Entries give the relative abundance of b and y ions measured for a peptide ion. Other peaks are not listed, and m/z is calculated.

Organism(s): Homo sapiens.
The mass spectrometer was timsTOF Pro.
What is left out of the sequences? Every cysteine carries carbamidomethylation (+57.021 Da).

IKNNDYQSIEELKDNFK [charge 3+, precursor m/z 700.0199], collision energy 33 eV
408.2242	158	y(3)
523.2511	999	y(4)
611.8193	531	y(10)++
651.3461	551	y(5)
757.3803	400	y(12)++
871.9152	420	y(14)++
893.4727	69	y(7)
928.9367	448	y(15)++
1222.6313	152	y(10)

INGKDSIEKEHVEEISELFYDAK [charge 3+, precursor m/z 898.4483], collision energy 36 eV
333.1768	506	y(3)
378.7000	493	y(6)++
443.2213	602	y(7)++
486.7373	630	y(8)++
496.2402	568	y(4)
528.2776	157	b(5)
615.3097	274	b(6)
626.3200	452	b(11)++
643.3086	493	y(5)
672.3219	178	y(11)++
675.8542	999	b(12)++
728.3937	370	b(7)
740.3755	595	b(13)++
756.3926	240	y(6)
790.3856	62	y(13)++
804.8969	513	b(14)++
854.9069	390	y(14)++
857.4363	383	b(8)
861.4388	417	b(15)++
885.4352	500	y(7)
904.9549	602	b(16)++
969.4762	356	b(17)++
972.4673	267	y(8)
1026.0182	684	b(18)++
1083.5337	506	y(18)++
1085.5514	438	y(9)
1099.5524	246	b(19)++
1114.5739	308	b(10)
1141.0471	376	y(19)++
1181.0841	410	b(20)++
1214.5940	431	y(10)
1233.6053	657	y(21)++
1238.5975	322	b(21)++
1290.6268	561	y(22)++
1343.6366	404	y(11)
1442.7050	315	y(12)

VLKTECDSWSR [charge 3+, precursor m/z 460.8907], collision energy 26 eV
448.2303	586	y(3)
535.2623	999	y(4)
584.7562	393	y(9)++
641.2982	827	y(10)++
650.2892	503	y(5)
810.3199	69	y(6)
1040.4102	572	y(8)

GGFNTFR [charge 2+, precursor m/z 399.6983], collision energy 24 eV
262.1186	205	b(3)
322.1874	318	y(2)
423.2350	639	y(3)
477.2092	256	b(5)
537.2780	999	y(4)
684.3464	108	y(5)

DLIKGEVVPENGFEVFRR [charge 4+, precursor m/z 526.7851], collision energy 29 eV
342.2024	596	b(3)
455.7483	609	y(7)++
470.2973	276	b(4)
512.7698	83	y(8)++
527.3188	280	b(5)
577.2911	740	y(9)++
577.3569	166	y(4)
625.8174	880	y(10)++
626.3326	999	b(12)++
656.3614	421	b(6)
706.3995	237	y(5)
755.4298	447	b(7)
789.4072	280	y(13)++
817.9179	394	y(14)++
1024.5323	105	y(8)